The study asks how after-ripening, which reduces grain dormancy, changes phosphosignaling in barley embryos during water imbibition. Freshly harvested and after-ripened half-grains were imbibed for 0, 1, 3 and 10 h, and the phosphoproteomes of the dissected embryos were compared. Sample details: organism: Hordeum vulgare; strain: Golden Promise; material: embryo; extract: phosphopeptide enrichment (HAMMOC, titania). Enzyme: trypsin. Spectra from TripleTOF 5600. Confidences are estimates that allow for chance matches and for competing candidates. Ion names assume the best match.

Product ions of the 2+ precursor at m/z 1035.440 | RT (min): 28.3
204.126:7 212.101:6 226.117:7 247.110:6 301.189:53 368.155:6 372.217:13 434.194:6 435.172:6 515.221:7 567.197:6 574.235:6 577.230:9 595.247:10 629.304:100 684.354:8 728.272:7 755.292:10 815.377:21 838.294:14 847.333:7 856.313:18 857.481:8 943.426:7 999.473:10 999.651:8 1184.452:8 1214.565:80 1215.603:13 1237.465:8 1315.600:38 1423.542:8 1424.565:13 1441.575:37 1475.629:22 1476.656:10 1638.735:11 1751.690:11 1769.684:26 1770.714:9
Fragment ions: {"y6": 629.304, "y11": 1214.565, "y3": 301.189, "y12": 1315.600, "b13": 1441.575, "b16": 1769.684, "y13": 1475.629, "y7": 815.377, "b8": 856.313, "b8-H2O": 838.294, "b13-NH3": 1424.565, "y4": 372.217, "y14": 1638.735, "b16-H2O": 1751.690, "b6": 595.247, "b6-H2O": 577.230, "b13-H2O": 1423.542, "b12-H2O": 1237.465, "int(APG)": 226.117, "y5-NH3": 515.221, "b3-H2O": 212.101}
Putative peptide: GATSDYC[+57.0215]TPSSQWPC[+57.0215]APGK - 90%
Mods: carbamidomethylation on C7 and carbamidomethylation on C15
Formula: C87H128N24O31S2
Monoisotopic mass: 2068.8619 Da
Bond coverage: 8 of 18
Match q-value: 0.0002
Neutral mass: 2068.865 Da
Order not fixed by the main ion series: G1-D5, P9-Q12, P14-C15, P17-K19